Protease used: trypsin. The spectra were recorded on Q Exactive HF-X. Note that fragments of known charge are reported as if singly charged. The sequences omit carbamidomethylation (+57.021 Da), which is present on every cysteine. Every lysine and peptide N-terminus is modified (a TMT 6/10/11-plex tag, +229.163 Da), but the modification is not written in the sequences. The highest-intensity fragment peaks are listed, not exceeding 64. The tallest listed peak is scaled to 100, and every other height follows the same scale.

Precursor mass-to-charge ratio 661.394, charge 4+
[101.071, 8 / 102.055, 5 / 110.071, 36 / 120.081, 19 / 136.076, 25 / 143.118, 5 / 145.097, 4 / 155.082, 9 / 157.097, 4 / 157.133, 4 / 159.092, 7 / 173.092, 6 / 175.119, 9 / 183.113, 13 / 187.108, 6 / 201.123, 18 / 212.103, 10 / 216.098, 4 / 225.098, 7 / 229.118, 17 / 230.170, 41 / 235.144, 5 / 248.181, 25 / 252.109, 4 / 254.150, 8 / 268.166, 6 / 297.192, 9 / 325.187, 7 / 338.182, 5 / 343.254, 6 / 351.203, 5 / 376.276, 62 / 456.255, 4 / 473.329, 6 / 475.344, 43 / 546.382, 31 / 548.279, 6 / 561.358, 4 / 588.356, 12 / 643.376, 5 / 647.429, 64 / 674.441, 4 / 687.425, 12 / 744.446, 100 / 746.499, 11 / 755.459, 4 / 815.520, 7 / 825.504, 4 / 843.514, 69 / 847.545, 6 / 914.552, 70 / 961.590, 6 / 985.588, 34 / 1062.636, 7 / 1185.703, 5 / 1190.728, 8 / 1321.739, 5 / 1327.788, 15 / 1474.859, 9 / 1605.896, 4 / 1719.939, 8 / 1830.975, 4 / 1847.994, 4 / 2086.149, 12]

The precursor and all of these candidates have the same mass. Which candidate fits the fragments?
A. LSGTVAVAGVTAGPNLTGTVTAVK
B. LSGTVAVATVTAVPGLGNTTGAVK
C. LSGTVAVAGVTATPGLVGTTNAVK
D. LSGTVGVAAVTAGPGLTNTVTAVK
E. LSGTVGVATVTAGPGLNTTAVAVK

D fits best. In terms of matched b and y ions, the counts are 11 for A, 6 for B, 9 for C, 16 for D and 9 for E.

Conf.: almost certain
Interpreted peaks: b6 (744.446); b8 (914.552); b7 (843.514); y4 (647.429); y1 (376.276); y2 (475.344); intact tag (230.170); b9 (985.588); y3 (546.382); int TV (201.123); int TV-H2O (183.113); b4 (588.356); b5 (687.425); y5 (746.499); int GPG (212.103); int GP (155.082); a7 (815.520); y8 (1062.636); int GPGL (325.187); y7 (961.590); int PGL (268.166); int TA (173.092); y6 (847.545); b1 (343.254); b11 (1185.703); b7-H2O (825.504); int TA-CO (145.097); int VG (157.097); int TN (216.098)